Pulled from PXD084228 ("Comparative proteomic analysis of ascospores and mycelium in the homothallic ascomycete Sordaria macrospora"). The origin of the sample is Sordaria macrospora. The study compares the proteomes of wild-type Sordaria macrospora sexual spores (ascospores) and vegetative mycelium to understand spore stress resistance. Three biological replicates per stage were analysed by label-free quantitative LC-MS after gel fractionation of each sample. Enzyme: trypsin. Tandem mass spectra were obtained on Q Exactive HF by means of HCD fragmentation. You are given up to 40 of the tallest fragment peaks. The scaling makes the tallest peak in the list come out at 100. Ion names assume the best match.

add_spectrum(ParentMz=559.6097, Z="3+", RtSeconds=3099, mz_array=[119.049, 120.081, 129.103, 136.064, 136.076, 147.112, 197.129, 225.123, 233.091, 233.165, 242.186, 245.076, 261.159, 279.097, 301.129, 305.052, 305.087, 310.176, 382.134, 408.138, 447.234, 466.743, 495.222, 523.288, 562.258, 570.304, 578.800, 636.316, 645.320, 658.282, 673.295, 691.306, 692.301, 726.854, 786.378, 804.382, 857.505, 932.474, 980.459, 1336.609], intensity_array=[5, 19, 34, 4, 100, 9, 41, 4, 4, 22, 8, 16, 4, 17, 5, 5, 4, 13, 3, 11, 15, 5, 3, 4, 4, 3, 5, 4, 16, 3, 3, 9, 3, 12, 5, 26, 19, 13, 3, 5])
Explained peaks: y_1+ +K at 147.112, y_2+ +Y at 310.176, y_3+ +H at 447.234, y_4+ +D at 562.258, y_5+ +E at 691.306, y_6+ +L at 804.382, y_7+ +K at 932.474, y_7++ at 466.743, y_8++ +L at 523.288, y_10++ +DE at 645.320, y_11++ +Y at 726.854, b_2+ +(-17.03)-QL at 225.123, y_1-H2O+ at 129.103, y_5-H2O+ at 673.295, y_6-H2O+ at 786.378, y_9-H2O++ at 578.800, y_10-H2O++ at 636.316, a_2+ at 197.129, internal LK at 242.186, internal DE at 245.076, internal YD at 279.097, internal HY at 301.129, internal EDH at 382.134, internal YDE at 408.138, internal LEDH at 495.222, imm Y at 136.076
Rank 1: (-17.03)-QLYDELKLEDHYK (prob. 0.99)
Modified residues: cyclisation to pyroglutamate on the N-terminus | Calculated mass: 1675.8094 Da | Precursor error: -1.2 ppm | Cleavages seen: 10 of 12 | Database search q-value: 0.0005 | From protein: Farnesyl diphosphate synthase (SMACR_03244, A0A8S9A2J7) | Location: 295-307 | Organism: Sordaria macrospora | Precursor neutral mass: 1675.807 Da | Order not shown by the fragments: Q1-L2, D4-E5